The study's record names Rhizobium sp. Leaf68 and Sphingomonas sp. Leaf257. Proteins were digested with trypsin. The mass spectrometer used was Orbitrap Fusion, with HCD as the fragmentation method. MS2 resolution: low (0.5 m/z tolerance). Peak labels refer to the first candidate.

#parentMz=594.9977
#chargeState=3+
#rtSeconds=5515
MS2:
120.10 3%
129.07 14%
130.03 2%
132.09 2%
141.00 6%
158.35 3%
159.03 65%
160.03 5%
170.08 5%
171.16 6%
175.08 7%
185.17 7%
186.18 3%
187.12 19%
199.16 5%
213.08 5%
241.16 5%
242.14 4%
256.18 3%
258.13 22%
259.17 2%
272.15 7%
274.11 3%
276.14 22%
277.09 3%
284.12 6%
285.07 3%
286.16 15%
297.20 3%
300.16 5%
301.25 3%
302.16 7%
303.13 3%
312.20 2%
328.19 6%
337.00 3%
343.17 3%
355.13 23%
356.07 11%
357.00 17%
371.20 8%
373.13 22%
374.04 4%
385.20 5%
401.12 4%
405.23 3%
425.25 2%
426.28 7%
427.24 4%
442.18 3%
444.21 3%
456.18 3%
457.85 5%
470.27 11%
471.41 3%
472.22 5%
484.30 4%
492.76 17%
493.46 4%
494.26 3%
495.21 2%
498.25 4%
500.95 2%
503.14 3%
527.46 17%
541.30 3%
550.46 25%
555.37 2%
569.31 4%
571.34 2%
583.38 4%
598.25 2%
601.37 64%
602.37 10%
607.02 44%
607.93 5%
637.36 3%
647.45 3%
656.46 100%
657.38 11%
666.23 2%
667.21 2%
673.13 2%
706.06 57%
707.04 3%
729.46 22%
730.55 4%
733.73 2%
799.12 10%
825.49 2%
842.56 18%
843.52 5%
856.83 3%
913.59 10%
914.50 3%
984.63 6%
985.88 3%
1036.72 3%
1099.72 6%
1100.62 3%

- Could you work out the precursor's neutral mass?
  Take the m/z, subtract 1.00728, multiply what remains by 3, and you get 1781.971 Da.

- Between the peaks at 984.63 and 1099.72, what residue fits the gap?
  Delta = 115.09; match: aspartate (D) (residue mass 115.03).

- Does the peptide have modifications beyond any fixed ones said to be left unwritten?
  No modification to report.

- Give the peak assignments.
  175.08: y1 +R, 276.14: y2 +T, 405.23: y3 +E, 601.37: y5 +PV, 729.46: y6 +K, 842.56: y7 +L, 913.59: y8 +A, 984.63: y9 +A, 492.76: y9²⁺, 1099.72: y10 +D, 550.46: y10²⁺, 607.02: y11²⁺ +L, 656.46: y12²⁺ +V, 706.06: y13²⁺ +V, 799.12: y14²⁺ +W, 187.12: b2 +AD, 373.13: b3 +W, 472.22: b4 +V, 571.34: b5 +V, 286.16: b5²⁺, 258.13: y2-H2O, 825.49: y7-NH3, 355.13: b3-H2O, 159.03: W immonium, 374.04: b3 isotope, 602.37: y5 isotope, 730.55: y6 isotope, 843.52: y7 isotope, 914.50: y8 isotope, 1100.62: y10 isotope

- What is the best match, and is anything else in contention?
  ADWVVLDAALKPVETR - 0.99

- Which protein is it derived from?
  N-acetylglucosamine-6-phosphate deacetylase (nagA, A0A7Y7QRX3, Sphingomonas sanguinis), residues 355 to 370; number of other genes with the same peptide: 1.

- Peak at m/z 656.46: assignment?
  What appears at m/z 656.46 is y12²⁺, namely the last 12 residues (VLDAALKPVETR), charge 2+.

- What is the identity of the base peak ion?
  m/z 656.46 represents y12²⁺, namely the last 12 residues (VLDAALKPVETR), charge 2+.